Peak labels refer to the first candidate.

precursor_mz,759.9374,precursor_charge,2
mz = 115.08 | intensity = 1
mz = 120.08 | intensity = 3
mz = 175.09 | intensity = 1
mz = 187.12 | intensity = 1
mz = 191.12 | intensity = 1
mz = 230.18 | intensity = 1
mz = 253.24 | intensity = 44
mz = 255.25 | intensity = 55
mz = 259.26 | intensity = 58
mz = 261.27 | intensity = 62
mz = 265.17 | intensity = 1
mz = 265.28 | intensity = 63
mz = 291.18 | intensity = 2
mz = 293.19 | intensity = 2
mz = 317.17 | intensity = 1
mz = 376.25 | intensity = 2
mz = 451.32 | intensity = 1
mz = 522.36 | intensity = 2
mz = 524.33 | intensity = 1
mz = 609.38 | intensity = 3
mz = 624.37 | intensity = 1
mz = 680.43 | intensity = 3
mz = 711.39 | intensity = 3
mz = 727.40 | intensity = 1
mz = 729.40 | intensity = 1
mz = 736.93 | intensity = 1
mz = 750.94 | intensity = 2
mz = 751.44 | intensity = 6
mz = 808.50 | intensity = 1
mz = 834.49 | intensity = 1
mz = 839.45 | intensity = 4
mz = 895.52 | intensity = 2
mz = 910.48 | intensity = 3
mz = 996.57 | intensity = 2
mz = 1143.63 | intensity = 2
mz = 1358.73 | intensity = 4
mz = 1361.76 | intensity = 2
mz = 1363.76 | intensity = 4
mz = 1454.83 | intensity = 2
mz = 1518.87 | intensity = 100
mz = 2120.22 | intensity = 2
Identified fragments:
451.32: y1+ +K(tmtpro)
522.36: y2+ +A
609.38: y3+ +S
680.43: y4+ +A
808.50: y5+ +Q
895.52: y6+ +S
996.57: y7+ +T
1143.63: y8+ +F
376.25: b1+ +(tmtpro)-A
624.37: b3+ +FT
711.39: b4+ +S
839.45: b5+ +Q
910.48: b6+ +A
750.94: prec-H2O++
751.44: prec-NH3++
1518.87: prec+
120.08: Imm-F
Plausible peptides: {"(tmtpro)-AFTSQASAK(tmtpro)": 0.90}
Modifications: a TMTpro tag on the N-terminus and a TMTpro tag on K9; Formula: C55[13C]14H113N13[15N]4O20; Monoisotopic mass: 1517.8699 Da; Precursor mass error: -6.3 ppm; Share of listed intensity explained: 31%; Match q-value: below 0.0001; Observed mass: 1517.860 Da; Residues the ladder does not order: none

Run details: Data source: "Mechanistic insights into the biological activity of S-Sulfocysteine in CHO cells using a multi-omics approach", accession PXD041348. The biological source of the sample is Cricetulus griseus. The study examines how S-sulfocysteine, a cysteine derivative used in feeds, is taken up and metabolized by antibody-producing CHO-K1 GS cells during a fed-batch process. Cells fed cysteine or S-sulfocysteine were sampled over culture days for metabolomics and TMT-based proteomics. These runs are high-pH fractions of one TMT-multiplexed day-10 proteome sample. The sample: run type: fraction series; strain: CHO-K1 GS; material: cells; extract: tryptic peptides, high pH reversed-phase fraction; fraction: fraction 3. The peptides result from digestion with trypsin. The instrument used was timsTOF Pro.